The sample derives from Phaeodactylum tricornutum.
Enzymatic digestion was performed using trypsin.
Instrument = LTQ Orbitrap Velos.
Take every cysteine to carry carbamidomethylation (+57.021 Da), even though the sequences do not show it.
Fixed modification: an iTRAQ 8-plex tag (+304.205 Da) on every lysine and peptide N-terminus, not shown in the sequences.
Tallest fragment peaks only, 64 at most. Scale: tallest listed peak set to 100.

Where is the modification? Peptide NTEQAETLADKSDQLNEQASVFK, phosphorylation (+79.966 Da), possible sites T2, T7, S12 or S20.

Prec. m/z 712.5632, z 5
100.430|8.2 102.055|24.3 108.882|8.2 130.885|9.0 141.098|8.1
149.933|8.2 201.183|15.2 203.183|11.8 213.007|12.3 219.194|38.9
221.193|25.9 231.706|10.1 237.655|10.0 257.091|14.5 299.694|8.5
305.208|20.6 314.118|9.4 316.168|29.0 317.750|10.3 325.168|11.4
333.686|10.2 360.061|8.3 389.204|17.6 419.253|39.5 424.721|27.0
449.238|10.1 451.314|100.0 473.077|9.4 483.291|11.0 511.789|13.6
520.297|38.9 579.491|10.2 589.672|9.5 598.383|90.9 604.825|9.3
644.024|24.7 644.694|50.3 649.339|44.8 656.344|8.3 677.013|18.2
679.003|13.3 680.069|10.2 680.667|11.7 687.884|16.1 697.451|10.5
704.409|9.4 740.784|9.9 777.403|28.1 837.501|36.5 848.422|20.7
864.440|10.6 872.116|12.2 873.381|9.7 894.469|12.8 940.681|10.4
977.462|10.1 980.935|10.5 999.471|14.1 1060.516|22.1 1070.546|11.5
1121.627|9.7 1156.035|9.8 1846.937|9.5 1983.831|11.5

The modified site is S20, giving NTEQAETLADKSDQLNEQAS(+79.97)VFK. The assignment to S20 agrees with y4 at 864.440 and b14++ at 1070.546, while the assignment to S12 does not. Localization to S20 is in line with y4 at 864.440 and b14++ at 1070.546; localization to T7 is not. S20 fits b2 at 520.297, b3 at 649.339 and b4 at 777.403; the alternative, T2, fails to.

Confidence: almost certain, 99%
Interpreted peaks: 451.314 [y1]; 598.383 [y2]; 299.694 [y2++]; 697.451 [y3]; 864.440 [y4]; 419.253 [b1]; 520.297 [b2]; 649.339 [b3]; 777.403 [b4]; 1070.546 [b14++]; 837.501 [y5-H3PO4]; 483.291 [y6-H3PO4++]; 604.825 [y8-H3PO4++]; 1060.516 [b7-H2O]; 102.055 [imm(E)]; 305.208 [cleaved tag]